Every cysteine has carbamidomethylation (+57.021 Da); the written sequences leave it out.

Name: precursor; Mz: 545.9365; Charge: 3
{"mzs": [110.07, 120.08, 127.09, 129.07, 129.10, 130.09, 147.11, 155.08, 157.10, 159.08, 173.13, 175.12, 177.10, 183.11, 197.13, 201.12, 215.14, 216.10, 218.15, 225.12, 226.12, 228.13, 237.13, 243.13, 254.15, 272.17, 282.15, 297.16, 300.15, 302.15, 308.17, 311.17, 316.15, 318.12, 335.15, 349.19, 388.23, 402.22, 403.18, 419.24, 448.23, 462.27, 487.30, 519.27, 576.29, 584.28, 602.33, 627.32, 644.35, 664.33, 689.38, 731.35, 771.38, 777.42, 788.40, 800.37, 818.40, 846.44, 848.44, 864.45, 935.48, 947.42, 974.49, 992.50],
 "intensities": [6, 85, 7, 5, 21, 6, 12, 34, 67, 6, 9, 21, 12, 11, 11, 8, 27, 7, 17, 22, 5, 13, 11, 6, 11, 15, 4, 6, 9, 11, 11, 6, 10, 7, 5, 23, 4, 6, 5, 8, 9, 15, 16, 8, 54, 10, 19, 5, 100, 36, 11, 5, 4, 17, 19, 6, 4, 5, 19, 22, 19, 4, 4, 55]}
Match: VHAFEFSELGALCR
Confidence in the match: near certain, 99%
Mods: only the fixed ones
Intensity explained: 26%
Backbone bonds with an ion: 10 of 13
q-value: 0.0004
Residues whose order the peaks leave open: V1-H2, F4-E5, S7-E8
Marked peaks: 120.08 -> imm. F | 576.29 -> y(5) | 175.12 -> y(1) | 308.17 -> b(3) | 237.13 -> b(2) | 689.38 -> y(6) | 584.28 -> b(5) | 300.15 -> int(ELG) | 448.23 -> y(3) | 519.27 -> y(4) | 318.12 -> y(2)-NH3 | 110.07 -> imm. H | 800.37 -> b(7)-H2O | 335.15 -> y(2) | 731.35 -> b(6) | 282.15 -> int(ELG-H2O) | 947.42 -> b(8) | 818.40 -> prec++

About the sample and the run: Species in the dataset: Spodoptera frugiperda and Trichoplusia ni. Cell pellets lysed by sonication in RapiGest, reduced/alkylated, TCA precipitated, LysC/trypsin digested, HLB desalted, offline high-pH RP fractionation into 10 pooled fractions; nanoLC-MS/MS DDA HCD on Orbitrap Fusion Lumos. Experimental condition: strain: Sf21; material: cells; extract: tryptic peptides, high pH reversed-phase prefractionated; method: MaxQuant Andromeda peak list, HCD FTMS. Protease for the digest: trypsin. Fragment m/z values are singly charged equivalents where a charge could be assigned, and as recorded otherwise.